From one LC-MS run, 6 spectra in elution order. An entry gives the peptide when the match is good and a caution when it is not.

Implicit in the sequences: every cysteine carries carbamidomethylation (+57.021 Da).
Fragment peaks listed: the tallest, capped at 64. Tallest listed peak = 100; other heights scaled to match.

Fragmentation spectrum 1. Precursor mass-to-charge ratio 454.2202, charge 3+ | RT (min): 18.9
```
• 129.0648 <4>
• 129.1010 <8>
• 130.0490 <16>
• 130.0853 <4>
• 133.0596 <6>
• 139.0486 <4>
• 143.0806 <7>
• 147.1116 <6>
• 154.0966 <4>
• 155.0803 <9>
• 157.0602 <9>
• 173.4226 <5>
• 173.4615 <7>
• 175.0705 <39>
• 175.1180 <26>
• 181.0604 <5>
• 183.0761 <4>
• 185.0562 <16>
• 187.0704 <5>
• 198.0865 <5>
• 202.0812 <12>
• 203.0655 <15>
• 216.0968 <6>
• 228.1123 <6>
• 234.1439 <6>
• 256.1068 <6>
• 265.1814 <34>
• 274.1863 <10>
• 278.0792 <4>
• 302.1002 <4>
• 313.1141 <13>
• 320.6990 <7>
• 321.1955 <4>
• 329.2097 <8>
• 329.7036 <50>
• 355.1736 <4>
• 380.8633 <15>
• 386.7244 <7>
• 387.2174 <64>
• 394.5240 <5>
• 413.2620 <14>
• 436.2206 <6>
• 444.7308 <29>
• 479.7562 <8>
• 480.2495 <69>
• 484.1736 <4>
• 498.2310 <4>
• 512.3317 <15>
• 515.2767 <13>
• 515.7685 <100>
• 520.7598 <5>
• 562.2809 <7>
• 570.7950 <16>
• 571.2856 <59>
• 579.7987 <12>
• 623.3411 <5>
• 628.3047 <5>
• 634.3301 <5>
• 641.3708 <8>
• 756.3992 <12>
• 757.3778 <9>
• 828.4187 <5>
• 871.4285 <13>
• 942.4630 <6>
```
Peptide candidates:
1. DSQAADDQ[Deamidated]VRVR (prob. 0.99)
Precursor error: +0.7 ppm
Bonds covered: 9 of 11
Species: Fusobacterium nucleatum
Peak annotations:
```
• 129.0648 <4> = ?
• 129.1010 <8> = ?
• 130.0490 <16> = ?
• 130.0853 <4> = ?
• 133.0596 <6> = ?
• 139.0486 <4> = ?
• 143.0806 <7> = int. AA
• 147.1116 <6> = ?
• 154.0966 <4> = ?
• 155.0803 <9> = ?
• 157.0602 <9> = ?
• 173.4226 <5> = ?
• 173.4615 <7> = ?
• 175.0705 <39> = a_2
• 175.1180 <26> = y_1
• 181.0604 <5> = ?
• 183.0761 <4> = ?
• 185.0562 <16> = b_2-H2O
• 187.0704 <5> = int. AD
• 198.0865 <5> = int. SQ-H2O
• 202.0812 <12> = ?
• 203.0655 <15> = b_2
• 216.0968 <6> = int. SQ
• 228.1123 <6> = ?
• 234.1439 <6> = ?
• 256.1068 <6> = ?
• 265.1814 <34> = y_4++
• 274.1863 <10> = y_2
• 278.0792 <4> = ?
• 302.1002 <4> = int. ADD
• 313.1141 <13> = b_3-H2O
• 320.6990 <7> = ?
• 321.1955 <4> = y_5-NH3++
• 329.2097 <8> = ?
• 329.7036 <50> = y_5++
• 355.1736 <4> = ?
• 380.8633 <15> = ?
• 386.7244 <7> = ?
• 387.2174 <64> = y_6++
• 394.5240 <5> = ?
• 413.2620 <14> = y_3-NH3
• 436.2206 <6> = y_7-NH3++
• 444.7308 <29> = y_7++
• 479.7562 <8> = ?
• 480.2495 <69> = y_8++
• 484.1736 <4> = ?
• 498.2310 <4> = ?
• 512.3317 <15> = y_4-NH3
• 515.2767 <13> = ?
• 515.7685 <100> = y_9++
• 520.7598 <5> = ?
• 562.2809 <7> = ?
• 570.7950 <16> = y_10-H2O++
• 571.2856 <59> = y_10-NH3++
• 579.7987 <12> = y_10++
• 623.3411 <5> = ?
• 628.3047 <5> = ?
• 634.3301 <5> = ?
• 641.3708 <8> = y_5-NH3
• 756.3992 <12> = y_6-NH3
• 757.3778 <9> = ?
• 828.4187 <5> = ?
• 871.4285 <13> = y_7-NH3
• 942.4630 <6> = y_8-NH3
```

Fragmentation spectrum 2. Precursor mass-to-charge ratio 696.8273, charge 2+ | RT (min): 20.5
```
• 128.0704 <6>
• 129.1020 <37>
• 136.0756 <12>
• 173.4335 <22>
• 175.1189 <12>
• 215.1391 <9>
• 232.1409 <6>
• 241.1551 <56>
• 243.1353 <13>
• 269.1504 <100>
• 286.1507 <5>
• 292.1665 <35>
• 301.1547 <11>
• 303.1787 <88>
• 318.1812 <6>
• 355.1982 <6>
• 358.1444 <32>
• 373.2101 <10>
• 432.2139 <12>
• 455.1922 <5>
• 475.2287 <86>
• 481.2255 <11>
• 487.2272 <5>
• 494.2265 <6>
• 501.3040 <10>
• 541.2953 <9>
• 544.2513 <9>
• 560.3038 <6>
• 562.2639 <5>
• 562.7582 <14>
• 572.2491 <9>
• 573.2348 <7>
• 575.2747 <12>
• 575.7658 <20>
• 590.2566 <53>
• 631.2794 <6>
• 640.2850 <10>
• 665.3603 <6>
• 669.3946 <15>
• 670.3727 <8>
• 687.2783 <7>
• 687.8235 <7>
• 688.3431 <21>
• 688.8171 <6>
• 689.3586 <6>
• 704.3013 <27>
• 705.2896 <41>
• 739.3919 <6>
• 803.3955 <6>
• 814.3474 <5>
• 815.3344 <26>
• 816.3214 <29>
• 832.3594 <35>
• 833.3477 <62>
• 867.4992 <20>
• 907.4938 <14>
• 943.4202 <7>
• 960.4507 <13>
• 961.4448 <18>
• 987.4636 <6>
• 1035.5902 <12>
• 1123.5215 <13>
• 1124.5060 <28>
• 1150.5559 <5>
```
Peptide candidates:
1. LEYK[Formyl]QNNGDAGR (prob. 0.85)
Precursor error: -2.1 ppm
Bonds covered: 7 of 11
Species: Fusobacterium nucleatum
Peak annotations:
```
• 128.0704 <6> = ?
• 129.1020 <37> = ?
• 136.0756 <12> = Imm-Y
• 173.4335 <22> = ?
• 175.1189 <12> = y_1
• 215.1391 <9> = a_2
• 232.1409 <6> = y_2
• 241.1551 <56> = ?
• 243.1353 <13> = b_2
• 269.1504 <100> = ?
• 286.1507 <5> = y_3-NH3
• 292.1665 <35> = ?
• 301.1547 <11> = ?
• 303.1787 <88> = y_3
• 318.1812 <6> = ?
• 355.1982 <6> = ?
• 358.1444 <32> = ?
• 373.2101 <10> = ?
• 432.2139 <12> = ?
• 455.1922 <5> = ?
• 475.2287 <86> = y_5
• 481.2255 <11> = ?
• 487.2272 <5> = ?
• 494.2265 <6> = y_9++
• 501.3040 <10> = ?
• 541.2953 <9> = ?
• 544.2513 <9> = ?
• 560.3038 <6> = ?
• 562.2639 <5> = int. YK[Formyl]QN
• 562.7582 <14> = ?
• 572.2491 <9> = y_6-NH3
• 573.2348 <7> = ?
• 575.2747 <12> = ?
• 575.7658 <20> = y_10++
• 590.2566 <53> = ?
• 631.2794 <6> = y_11-H2O++
• 640.2850 <10> = y_11++
• 665.3603 <6> = ?
• 669.3946 <15> = ?
• 670.3727 <8> = ?
• 687.2783 <7> = ?
• 687.8235 <7> = precursor-H2O++
• 688.3431 <21> = ?
• 688.8171 <6> = ?
• 689.3586 <6> = ?
• 704.3013 <27> = ?
• 705.2896 <41> = ?
• 739.3919 <6> = ?
• 803.3955 <6> = ?
• 814.3474 <5> = y_8-NH3
• 815.3344 <26> = ?
• 816.3214 <29> = ?
• 832.3594 <35> = ?
• 833.3477 <62> = ?
• 867.4992 <20> = ?
• 907.4938 <14> = ?
• 943.4202 <7> = ?
• 960.4507 <13> = ?
• 961.4448 <18> = ?
• 987.4636 <6> = y_9
• 1035.5902 <12> = ?
• 1123.5215 <13> = ?
• 1124.5060 <28> = ?
• 1150.5559 <5> = ?
```

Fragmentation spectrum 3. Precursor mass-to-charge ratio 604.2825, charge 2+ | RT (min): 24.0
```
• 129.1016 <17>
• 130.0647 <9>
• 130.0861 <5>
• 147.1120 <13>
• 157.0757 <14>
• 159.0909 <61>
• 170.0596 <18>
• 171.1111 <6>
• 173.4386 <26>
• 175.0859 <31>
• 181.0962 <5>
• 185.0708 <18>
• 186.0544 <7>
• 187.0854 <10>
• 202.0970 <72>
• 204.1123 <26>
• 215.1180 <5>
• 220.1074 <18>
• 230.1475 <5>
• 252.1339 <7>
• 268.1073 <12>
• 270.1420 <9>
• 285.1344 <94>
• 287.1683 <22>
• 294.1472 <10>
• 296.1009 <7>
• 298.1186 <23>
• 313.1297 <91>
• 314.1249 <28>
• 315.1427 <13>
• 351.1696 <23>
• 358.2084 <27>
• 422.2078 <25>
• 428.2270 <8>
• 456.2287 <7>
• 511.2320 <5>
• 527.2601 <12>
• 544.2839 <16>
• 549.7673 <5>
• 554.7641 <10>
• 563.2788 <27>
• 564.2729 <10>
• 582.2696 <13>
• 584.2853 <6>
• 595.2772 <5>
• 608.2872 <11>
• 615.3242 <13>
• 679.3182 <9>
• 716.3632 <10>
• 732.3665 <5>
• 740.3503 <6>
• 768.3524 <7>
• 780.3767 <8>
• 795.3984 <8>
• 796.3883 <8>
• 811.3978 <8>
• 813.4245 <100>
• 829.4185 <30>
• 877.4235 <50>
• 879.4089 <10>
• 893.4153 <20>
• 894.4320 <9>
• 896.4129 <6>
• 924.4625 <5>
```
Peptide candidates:
1. WQPTAWAGM[Dioxidation]K (prob. 0.20)
2. WQPTAW[Dioxidation]AGMK (prob. 0.20)
Peak annotations (best match):
```
• 129.1016 <17> = y_1-H2O
• 130.0647 <9> = ?
• 130.0861 <5> = y_1-NH3
• 147.1120 <13> = y_1
• 157.0757 <14> = ?
• 159.0909 <61> = Imm-W
• 170.0596 <18> = ?
• 171.1111 <6> = ?
• 173.4386 <26> = ?
• 175.0859 <31> = ?
• 181.0962 <5> = ?
• 185.0708 <18> = ?
• 186.0544 <7> = ?
• 187.0854 <10> = ?
• 202.0970 <72> = ?
• 204.1123 <26> = ?
• 215.1180 <5> = ?
• 220.1074 <18> = ?
• 230.1475 <5> = ?
• 252.1339 <7> = ?
• 268.1073 <12> = ?
• 270.1420 <9> = ?
• 285.1344 <94> = ?
• 287.1683 <22> = ?
• 294.1472 <10> = ?
• 296.1009 <7> = ?
• 298.1186 <23> = b_2-NH3
• 313.1297 <91> = ?
• 314.1249 <28> = ?
• 315.1427 <13> = b_2
• 351.1696 <23> = ?
• 358.2084 <27> = ?
• 422.2078 <25> = ?
• 428.2270 <8> = ?
• 456.2287 <7> = ?
• 511.2320 <5> = y_9++
• 527.2601 <12> = ?
• 544.2839 <16> = ?
• 549.7673 <5> = ?
• 554.7641 <10> = ?
• 563.2788 <27> = ?
• 564.2729 <10> = ?
• 582.2696 <13> = ?
• 584.2853 <6> = b_5
• 595.2772 <5> = precursor-H2O++
• 608.2872 <11> = ?
• 615.3242 <13> = ?
• 679.3182 <9> = ?
• 716.3632 <10> = ?
• 732.3665 <5> = ?
• 740.3503 <6> = ?
• 768.3524 <7> = ?
• 780.3767 <8> = ?
• 795.3984 <8> = ?
• 796.3883 <8> = ?
• 811.3978 <8> = ?
• 813.4245 <100> = ?
• 829.4185 <30> = ?
• 877.4235 <50> = ?
• 879.4089 <10> = ?
• 893.4153 <20> = y_8
• 894.4320 <9> = ?
• 896.4129 <6> = ?
• 924.4625 <5> = ?
```

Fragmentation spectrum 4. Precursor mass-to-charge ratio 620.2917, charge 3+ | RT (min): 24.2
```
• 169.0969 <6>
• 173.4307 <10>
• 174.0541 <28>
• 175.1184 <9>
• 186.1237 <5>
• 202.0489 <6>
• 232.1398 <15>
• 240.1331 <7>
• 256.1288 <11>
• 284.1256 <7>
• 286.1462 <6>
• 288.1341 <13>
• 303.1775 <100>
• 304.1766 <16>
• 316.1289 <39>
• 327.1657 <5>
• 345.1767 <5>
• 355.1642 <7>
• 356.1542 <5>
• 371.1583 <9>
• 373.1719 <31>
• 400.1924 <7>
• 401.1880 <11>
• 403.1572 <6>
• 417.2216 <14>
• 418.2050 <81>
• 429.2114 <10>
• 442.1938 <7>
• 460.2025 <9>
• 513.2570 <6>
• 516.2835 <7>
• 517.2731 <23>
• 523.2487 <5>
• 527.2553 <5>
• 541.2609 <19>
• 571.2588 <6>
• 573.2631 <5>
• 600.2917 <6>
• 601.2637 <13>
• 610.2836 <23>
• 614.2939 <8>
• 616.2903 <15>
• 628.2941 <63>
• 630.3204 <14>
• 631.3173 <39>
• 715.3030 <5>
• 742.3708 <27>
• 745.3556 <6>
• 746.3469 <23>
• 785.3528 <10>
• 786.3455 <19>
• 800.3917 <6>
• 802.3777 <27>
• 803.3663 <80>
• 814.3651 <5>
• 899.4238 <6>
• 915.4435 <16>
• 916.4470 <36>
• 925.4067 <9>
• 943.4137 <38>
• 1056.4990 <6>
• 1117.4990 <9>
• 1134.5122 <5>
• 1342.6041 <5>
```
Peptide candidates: not identified

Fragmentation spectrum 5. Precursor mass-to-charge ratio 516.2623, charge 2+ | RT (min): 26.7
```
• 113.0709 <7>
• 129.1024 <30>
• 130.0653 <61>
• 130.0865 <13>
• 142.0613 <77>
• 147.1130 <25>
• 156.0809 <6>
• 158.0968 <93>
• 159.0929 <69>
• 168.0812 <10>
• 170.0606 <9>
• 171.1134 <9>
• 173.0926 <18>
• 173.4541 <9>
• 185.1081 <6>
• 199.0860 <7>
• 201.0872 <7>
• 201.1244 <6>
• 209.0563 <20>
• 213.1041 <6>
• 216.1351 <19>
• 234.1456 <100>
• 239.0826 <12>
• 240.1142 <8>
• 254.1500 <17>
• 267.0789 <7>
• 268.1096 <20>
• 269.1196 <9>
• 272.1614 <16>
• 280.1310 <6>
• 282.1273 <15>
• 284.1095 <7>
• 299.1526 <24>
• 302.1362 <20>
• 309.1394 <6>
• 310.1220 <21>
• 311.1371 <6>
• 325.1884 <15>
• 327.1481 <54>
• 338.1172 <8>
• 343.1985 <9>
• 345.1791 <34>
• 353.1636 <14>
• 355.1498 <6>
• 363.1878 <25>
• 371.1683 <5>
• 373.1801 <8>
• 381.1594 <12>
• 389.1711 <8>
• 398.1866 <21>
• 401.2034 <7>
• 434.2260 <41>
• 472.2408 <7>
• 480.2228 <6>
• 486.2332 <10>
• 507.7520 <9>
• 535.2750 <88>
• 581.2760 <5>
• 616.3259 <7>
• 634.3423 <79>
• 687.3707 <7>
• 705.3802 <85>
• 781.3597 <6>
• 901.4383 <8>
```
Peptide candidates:
1. [Delta:H(2)C(2)]-NWAVTAESK (prob. 0.35)
Peak annotations:
```
• 113.0709 <7> = a_1
• 129.1024 <30> = y_1-H2O
• 130.0653 <61> = ?
• 130.0865 <13> = y_1-NH3
• 142.0613 <77> = ?
• 147.1130 <25> = y_1
• 156.0809 <6> = ?
• 158.0968 <93> = ?
• 159.0929 <69> = Imm-W
• 168.0812 <10> = ?
• 170.0606 <9> = ?
• 171.1134 <9> = int. AV
• 173.0926 <18> = int. TA
• 173.4541 <9> = ?
• 185.1081 <6> = ?
• 199.0860 <7> = ?
• 201.0872 <7> = int. AE
• 201.1244 <6> = int. VT
• 209.0563 <20> = ?
• 213.1041 <6> = ?
• 216.1351 <19> = y_2-H2O
• 234.1456 <100> = y_2
• 239.0826 <12> = ?
• 240.1142 <8> = ?
• 254.1500 <17> = int. AVT-H2O
• 267.0789 <7> = ?
• 268.1096 <20> = ?
• 269.1196 <9> = ?
• 272.1614 <16> = int. AVT
• 280.1310 <6> = ?
• 282.1273 <15> = ?
• 284.1095 <7> = ?
• 299.1526 <24> = a_2
• 302.1362 <20> = int. TAE
• 309.1394 <6> = b_2-H2O
• 310.1220 <21> = b_2-NH3
• 311.1371 <6> = ?
• 325.1884 <15> = ?
• 327.1481 <54> = b_2
• 338.1172 <8> = ?
• 343.1985 <9> = int. AVTA
• 345.1791 <34> = y_3-H2O
• 353.1636 <14> = ?
• 355.1498 <6> = ?
• 363.1878 <25> = y_3
• 371.1683 <5> = ?
• 373.1801 <8> = ?
• 381.1594 <12> = b_3-NH3
• 389.1711 <8> = int. TAES
• 398.1866 <21> = b_3
• 401.2034 <7> = int. VTAE
• 434.2260 <41> = y_4
• 472.2408 <7> = ?
• 480.2228 <6> = b_4-NH3
• 486.2332 <10> = ?
• 507.7520 <9> = precursor-NH3++
• 535.2750 <88> = y_5
• 581.2760 <5> = b_5-NH3
• 616.3259 <7> = y_6-H2O
• 634.3423 <79> = y_6
• 687.3707 <7> = y_7-H2O
• 705.3802 <85> = y_7
• 781.3597 <6> = b_7-NH3
• 901.4383 <8> = ?
```

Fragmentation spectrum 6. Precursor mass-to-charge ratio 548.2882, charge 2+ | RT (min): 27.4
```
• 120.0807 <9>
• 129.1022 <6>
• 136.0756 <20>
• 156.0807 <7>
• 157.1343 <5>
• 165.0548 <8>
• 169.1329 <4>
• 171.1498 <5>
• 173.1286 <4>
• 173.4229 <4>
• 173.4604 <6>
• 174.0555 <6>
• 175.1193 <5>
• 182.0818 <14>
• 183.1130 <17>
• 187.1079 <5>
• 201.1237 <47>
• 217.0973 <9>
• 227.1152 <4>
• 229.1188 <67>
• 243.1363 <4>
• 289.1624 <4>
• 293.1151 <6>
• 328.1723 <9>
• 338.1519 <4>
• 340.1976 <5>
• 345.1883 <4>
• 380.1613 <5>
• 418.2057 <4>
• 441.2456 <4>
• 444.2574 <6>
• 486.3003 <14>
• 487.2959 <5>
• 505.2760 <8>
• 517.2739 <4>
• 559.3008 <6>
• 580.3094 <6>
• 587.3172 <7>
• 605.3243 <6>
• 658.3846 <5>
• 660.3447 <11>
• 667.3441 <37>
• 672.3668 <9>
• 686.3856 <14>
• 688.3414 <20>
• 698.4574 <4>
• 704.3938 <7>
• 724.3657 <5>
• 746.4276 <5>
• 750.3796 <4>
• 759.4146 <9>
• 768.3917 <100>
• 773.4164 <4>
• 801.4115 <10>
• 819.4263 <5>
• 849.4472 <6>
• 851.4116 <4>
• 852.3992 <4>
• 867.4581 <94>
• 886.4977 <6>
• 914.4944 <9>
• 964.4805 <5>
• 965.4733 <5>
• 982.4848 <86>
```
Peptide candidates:
1. IDVTSRLEY (prob. 0.99)
Precursor error: +1.0 ppm
Bonds covered: 7 of 8
Species: Fusobacterium nucleatum
Peak annotations:
```
• 120.0807 <9> = ?
• 129.1022 <6> = ?
• 136.0756 <20> = Imm-Y
• 156.0807 <7> = ?
• 157.1343 <5> = ?
• 165.0548 <8> = ?
• 169.1329 <4> = ?
• 171.1498 <5> = ?
• 173.1286 <4> = ?
• 173.4229 <4> = ?
• 173.4604 <6> = ?
• 174.0555 <6> = ?
• 175.1193 <5> = ?
• 182.0818 <14> = y_1
• 183.1130 <17> = ?
• 187.1079 <5> = ?
• 201.1237 <47> = a_2
• 217.0973 <9> = ?
• 227.1152 <4> = ?
• 229.1188 <67> = b_2
• 243.1363 <4> = int. LE
• 289.1624 <4> = ?
• 293.1151 <6> = y_2-H2O
• 328.1723 <9> = b_6-NH3++
• 338.1519 <4> = ?
• 340.1976 <5> = ?
• 345.1883 <4> = int. TSR
• 380.1613 <5> = ?
• 418.2057 <4> = ?
• 441.2456 <4> = ?
• 444.2574 <6> = int. VTSR
• 486.3003 <14> = ?
• 487.2959 <5> = ?
• 505.2760 <8> = ?
• 517.2739 <4> = ?
• 559.3008 <6> = ?
• 580.3094 <6> = y_4
• 587.3172 <7> = ?
• 605.3243 <6> = ?
• 658.3846 <5> = ?
• 660.3447 <11> = ?
• 667.3441 <37> = y_5
• 672.3668 <9> = b_6
• 686.3856 <14> = ?
• 688.3414 <20> = ?
• 698.4574 <4> = ?
• 704.3938 <7> = ?
• 724.3657 <5> = ?
• 746.4276 <5> = ?
• 750.3796 <4> = y_6-H2O
• 759.4146 <9> = ?
• 768.3917 <100> = y_6
• 773.4164 <4> = ?
• 801.4115 <10> = ?
• 819.4263 <5> = ?
• 849.4472 <6> = y_7-H2O
• 851.4116 <4> = ?
• 852.3992 <4> = ?
• 867.4581 <94> = y_7
• 886.4977 <6> = a_8
• 914.4944 <9> = b_8
• 964.4805 <5> = y_8-H2O
• 965.4733 <5> = ?
• 982.4848 <86> = y_8
```

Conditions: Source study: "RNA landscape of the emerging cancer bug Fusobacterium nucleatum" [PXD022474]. The sample is from Fusobacterium nucleatum subsp. nucleatum ATCC 23726. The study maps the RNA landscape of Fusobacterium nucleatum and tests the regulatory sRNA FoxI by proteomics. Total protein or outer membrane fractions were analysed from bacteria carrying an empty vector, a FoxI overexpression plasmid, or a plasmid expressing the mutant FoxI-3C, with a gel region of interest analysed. The proteins were cleaved with trypsin. Run on Orbitrap Fusion, fragmented with HCD.